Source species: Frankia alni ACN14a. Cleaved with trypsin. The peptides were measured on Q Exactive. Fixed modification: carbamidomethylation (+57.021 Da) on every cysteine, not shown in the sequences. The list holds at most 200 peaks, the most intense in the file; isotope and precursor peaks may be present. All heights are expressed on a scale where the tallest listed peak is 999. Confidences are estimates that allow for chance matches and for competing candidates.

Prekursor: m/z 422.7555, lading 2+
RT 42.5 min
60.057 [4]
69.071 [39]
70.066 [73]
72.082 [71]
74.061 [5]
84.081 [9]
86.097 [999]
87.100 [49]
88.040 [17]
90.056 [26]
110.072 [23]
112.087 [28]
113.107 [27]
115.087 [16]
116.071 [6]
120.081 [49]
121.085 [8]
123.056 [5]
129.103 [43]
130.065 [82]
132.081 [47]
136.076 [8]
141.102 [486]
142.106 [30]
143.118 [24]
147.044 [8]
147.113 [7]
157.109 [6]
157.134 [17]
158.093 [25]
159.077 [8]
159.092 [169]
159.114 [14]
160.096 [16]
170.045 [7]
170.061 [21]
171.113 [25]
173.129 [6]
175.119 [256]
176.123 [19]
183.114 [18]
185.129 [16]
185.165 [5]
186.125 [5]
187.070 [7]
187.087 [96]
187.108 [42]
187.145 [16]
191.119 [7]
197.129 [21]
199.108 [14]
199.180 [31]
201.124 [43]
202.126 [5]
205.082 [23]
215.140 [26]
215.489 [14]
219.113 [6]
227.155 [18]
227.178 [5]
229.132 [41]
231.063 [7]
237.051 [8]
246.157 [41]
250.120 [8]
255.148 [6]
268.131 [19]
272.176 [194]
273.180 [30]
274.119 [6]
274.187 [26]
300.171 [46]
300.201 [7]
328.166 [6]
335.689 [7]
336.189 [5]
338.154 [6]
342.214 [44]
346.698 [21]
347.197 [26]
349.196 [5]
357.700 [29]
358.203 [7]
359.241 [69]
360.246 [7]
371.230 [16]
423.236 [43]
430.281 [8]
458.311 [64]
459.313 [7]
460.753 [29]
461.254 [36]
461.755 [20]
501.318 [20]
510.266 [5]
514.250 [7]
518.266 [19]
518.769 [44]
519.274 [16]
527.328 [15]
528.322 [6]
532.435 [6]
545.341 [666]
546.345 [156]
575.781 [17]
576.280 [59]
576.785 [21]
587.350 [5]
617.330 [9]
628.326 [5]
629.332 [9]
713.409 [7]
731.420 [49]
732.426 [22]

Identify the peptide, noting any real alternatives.
IWSVIAR
Chance of being right: 99%
Next best: n/a

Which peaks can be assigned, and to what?
72.082,imm(V)
86.097,imm(L/I)
87.100,imm(L/I) isotope
112.087,imm(R-NH3)
157.109,y1-H2O
157.134,int(IA-CO)
158.093,y1-NH3
159.092,imm(W)
159.114,int(SV-CO)
160.096,imm(W) isotope
175.119,y1
176.123,y1 isotope
185.129,int(IA)
187.108,int(SV)
229.132,y2-NH3
246.157,y2
272.176,a2
273.180,a2 isotope
274.119,int(WS)
300.171,b2
342.214,y3-NH3
357.700,y6-NH3++
358.203,y6-NH3++ isotope
359.241,y3
360.246,y3 isotope
371.230,int(SVIA)
458.311,y4
459.313,y4 isotope
527.328,y5-H2O
545.341,y5
546.345,y5 isotope
713.409,y6-H2O
731.420,y6
732.426,y6 isotope

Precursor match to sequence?
Calculation gives m/z 422.7556, hence an error of -0.3 ppm.